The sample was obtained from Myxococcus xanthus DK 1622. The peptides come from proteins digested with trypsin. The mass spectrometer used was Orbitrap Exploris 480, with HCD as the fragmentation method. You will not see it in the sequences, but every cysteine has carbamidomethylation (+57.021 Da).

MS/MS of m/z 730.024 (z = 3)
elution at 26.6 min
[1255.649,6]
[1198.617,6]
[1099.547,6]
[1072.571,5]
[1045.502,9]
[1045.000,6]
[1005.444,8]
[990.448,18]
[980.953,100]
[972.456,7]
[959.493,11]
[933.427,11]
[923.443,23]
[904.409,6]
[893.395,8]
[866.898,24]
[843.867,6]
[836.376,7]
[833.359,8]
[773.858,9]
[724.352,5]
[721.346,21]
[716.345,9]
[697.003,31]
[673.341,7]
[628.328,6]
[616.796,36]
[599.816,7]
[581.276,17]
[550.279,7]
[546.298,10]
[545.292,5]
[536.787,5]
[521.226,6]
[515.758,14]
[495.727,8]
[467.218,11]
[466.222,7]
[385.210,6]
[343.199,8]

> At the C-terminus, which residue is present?
R, that is, arginine.

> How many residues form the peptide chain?
Number of residues: 18.

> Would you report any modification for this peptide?
No, there is none to report.

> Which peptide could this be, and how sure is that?
VKDLWDRGEVGPDSLCWR, very strong, 99%

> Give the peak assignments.
b3 343.199, y7²⁺ 467.218, y8²⁺ 495.727, y3 521.226, b9²⁺ 550.279, b10²⁺ 599.816, b11²⁺ 628.328, y17³⁺ 697.003, y12²⁺ 716.345, y5 721.346, precursor-NH3³⁺ 724.352, y13²⁺ 773.858, y6 836.376, y14²⁺ 866.898, y15²⁺ 923.443, y7 933.427, y16²⁺ 980.953, y8 990.448, y17²⁺ 1045.000, y17²⁺ iso1 1045.502, b9 1099.547, b10 1198.617, b11 1255.649